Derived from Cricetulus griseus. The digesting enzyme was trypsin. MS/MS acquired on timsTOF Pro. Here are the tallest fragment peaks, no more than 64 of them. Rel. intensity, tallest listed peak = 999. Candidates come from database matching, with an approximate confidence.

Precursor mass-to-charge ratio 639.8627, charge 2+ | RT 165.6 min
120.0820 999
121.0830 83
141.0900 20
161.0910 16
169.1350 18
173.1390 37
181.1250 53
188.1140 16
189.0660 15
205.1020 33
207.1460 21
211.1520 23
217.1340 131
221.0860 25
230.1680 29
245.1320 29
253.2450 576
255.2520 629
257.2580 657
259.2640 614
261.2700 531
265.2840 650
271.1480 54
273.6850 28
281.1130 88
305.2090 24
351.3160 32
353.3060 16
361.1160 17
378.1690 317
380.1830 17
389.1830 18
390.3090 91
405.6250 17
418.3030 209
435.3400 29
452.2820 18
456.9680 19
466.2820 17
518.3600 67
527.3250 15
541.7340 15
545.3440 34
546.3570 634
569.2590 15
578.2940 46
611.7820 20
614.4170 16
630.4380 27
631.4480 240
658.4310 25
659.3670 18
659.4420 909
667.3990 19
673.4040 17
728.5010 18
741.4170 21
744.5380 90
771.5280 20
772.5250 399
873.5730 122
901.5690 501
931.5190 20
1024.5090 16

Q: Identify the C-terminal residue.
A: Aspartate, written D.

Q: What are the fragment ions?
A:
281.1130,y(2)+
378.1690,y(3)+
418.3030,b(1)+
546.3570,b(2)+
659.4420,b(3)+
772.5250,b(4)+
901.5690,b(5)+
390.3090,a(1)+
518.3600,a(2)+
631.4480,a(3)+
873.5730,a(5)+
120.0820,immonium F

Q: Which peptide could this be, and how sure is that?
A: (+304.21)-LQLLEPFD, probability 98%

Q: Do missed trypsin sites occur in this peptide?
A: The peptide contains none.